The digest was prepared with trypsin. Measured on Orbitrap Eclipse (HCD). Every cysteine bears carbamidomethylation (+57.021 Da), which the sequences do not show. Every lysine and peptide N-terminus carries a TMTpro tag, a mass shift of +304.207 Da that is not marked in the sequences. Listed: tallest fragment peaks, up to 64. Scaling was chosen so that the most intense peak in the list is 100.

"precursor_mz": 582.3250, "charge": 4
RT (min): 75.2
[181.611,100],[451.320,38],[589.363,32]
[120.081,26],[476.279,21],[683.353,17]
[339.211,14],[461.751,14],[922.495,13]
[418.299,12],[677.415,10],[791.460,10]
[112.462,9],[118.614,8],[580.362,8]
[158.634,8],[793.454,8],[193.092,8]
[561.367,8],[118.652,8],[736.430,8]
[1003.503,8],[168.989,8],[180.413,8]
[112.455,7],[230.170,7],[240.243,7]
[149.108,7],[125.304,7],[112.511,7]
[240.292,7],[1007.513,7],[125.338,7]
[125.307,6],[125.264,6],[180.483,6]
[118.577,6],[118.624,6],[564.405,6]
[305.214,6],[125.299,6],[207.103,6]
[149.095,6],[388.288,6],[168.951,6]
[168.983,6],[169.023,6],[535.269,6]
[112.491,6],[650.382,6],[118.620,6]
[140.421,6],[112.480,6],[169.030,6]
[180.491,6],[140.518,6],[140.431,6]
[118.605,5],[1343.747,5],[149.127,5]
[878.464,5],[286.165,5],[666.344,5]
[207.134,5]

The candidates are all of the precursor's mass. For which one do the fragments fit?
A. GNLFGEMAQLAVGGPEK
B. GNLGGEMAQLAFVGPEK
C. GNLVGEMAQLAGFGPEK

Best fit: A
The b and y ion matches total 10 for A, 6 for B and 6 for C.

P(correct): 0.99
Fragment matches: {"y1": 451.320, "y2": 580.362, "y3": 677.415, "y3^2": 339.211, "y5": 791.460, "b2": 476.279, "b3": 589.363, "b4": 736.430, "b5": 793.454, "b6": 922.495, "a3": 561.367, "Imm-F": 120.081, "intact tag": 305.214}